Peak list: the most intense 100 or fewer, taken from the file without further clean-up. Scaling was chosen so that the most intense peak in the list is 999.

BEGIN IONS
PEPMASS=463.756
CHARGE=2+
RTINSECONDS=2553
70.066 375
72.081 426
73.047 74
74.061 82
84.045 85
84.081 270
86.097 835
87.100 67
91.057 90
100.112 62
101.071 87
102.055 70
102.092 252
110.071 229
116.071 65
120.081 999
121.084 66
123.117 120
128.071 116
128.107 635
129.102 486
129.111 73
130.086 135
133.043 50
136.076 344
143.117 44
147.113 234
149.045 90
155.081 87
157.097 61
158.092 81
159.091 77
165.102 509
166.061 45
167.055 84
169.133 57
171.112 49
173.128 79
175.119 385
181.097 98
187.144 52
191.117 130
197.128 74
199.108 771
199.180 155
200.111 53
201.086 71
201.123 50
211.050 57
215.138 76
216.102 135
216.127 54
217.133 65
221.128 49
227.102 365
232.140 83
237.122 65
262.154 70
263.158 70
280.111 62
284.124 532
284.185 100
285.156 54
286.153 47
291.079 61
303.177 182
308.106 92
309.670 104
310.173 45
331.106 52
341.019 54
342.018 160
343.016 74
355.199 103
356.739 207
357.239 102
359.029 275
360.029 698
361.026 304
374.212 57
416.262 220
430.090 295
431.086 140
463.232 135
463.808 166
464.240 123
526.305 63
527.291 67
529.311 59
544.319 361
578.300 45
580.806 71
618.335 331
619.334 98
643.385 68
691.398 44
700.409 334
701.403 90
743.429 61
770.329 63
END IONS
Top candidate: (+26)-EAGVQIAGR, strong
Intensity explained: 32%; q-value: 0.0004; Taxon: Mus musculus; Precursor neutral mass: 925.497 Da; Order not shown by the fragments: E1-A2
Labelled peaks: y1 175.12, y2 232.14, y3 303.18, y4 416.26, y5 544.32, y6 643.39, y7 700.41, b2 227.10, b3 284.12, y1-17 158.09, y3-17 286.15, y5-17 527.29, a1 128.07, a2 199.11, GVQ internal 285.16, immonium V 72.08, immonium E-18 84.05, immonium L/I 86.10, immonium Q 101.07, immonium E 102.06, immonium L/I iso1 87.10, a2 iso1 200.11

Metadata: The sample is from Mus musculus. Digestion enzyme: trypsin. Fragmentation by HCD.